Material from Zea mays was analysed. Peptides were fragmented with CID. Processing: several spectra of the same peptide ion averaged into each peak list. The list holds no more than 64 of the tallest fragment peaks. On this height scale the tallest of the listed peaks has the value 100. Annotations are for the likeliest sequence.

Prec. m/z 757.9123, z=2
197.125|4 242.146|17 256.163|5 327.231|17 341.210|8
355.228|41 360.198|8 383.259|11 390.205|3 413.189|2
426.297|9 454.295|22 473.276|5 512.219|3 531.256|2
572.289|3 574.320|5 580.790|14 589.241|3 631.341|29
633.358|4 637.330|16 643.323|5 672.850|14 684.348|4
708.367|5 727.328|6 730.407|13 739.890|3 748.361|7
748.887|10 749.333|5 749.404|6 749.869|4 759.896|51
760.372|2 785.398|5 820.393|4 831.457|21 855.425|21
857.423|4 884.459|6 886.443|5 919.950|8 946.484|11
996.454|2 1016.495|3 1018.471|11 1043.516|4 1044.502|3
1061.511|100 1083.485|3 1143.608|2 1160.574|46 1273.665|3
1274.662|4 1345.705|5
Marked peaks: y11 (1061.511); y12 (1160.574); b4 (355.228); y7 (631.341); b5 (454.295); y9 (831.457); a4 (327.231); b3 (242.146); y13(2+) (637.330); y12(2+) (580.790); y14(2+) (672.850); y8 (730.407); y10 (946.484); precursor-18(2+) (748.887); a5 (426.297); y4 (360.198); b9 (884.459); y6 (574.320); internal AAL (256.163); y5 (473.276); y15(2+) (708.367); b8 (785.398); y13+i (1274.662); b7 (684.348); y13 (1273.665); y11(2+) (531.256)
Best candidate: VAALVN(deam)DTVGTLAGGR (99%)
Molecular formula: C64H111N19O23 | Calculated monoisotopic mass: 1513.8100 Da | Cleavages seen: 12 of 15 | Order not shown by the fragments: A13-R16